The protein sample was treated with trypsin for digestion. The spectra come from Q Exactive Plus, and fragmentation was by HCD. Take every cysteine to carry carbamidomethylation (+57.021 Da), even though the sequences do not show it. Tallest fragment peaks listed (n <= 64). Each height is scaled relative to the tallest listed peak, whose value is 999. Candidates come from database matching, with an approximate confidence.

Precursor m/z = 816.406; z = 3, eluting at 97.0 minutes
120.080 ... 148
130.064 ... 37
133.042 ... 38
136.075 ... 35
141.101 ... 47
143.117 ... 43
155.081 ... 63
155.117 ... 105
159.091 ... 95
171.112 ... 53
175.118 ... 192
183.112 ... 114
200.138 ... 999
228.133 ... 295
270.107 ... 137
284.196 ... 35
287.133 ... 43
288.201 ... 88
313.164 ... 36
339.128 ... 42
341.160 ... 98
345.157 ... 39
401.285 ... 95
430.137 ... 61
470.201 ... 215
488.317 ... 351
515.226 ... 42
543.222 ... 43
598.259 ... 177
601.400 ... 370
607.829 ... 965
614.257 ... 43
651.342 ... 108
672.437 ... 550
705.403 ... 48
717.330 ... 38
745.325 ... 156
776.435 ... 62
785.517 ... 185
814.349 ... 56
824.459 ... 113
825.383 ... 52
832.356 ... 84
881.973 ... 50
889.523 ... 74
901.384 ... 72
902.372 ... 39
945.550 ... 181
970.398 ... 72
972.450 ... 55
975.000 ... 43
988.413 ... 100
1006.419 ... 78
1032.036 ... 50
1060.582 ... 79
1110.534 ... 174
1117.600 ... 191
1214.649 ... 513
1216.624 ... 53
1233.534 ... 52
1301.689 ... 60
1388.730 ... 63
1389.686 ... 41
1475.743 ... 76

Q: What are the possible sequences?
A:
  NIPGWEQFSSSPGDCLALSLLR, 0.99

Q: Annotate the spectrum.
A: imm F (120.080), imm C(cam) (133.042), internal-PG (155.081), imm W (159.091), y1+ (175.118), a2+ (200.138), b2+ (228.133), internal-PGD (270.107), y2+ (288.201), internal-PGW (341.160), internal-CLA (345.157), y3+ (401.285), internal-PGDC (430.137), internal-PGWE (470.201), y4+ (488.317), internal-PGDCL (543.222), internal-PGWEQ (598.259), y5+ (601.400), y11++ (607.829), internal-PGDCLA (614.257), y12++ (651.342), y6+ (672.437), internal-PGWEQF (745.325), y7+ (785.517), b7+ (825.383), y8+ (945.550), b8+ (972.450), y9+ (1060.582), y20++ (1110.534), y10+ (1117.600), y11+ (1214.649), y12+ (1301.689), y14+ (1475.743)

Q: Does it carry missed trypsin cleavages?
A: No, none.

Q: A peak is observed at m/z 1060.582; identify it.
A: The m/z 1060.582 peak is y9+, meaning the last 9 residues (DCLALSLLR), charge 1+.

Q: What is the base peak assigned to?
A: Ion: a2+. m/z: 200.138. Corresponds to the first 2 residues (NI), charge 1+, minus CO.

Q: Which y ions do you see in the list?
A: y1, y2, y3, y4, y5, y6, y7, y8, y9, y10, y11, y12, y14 and y20.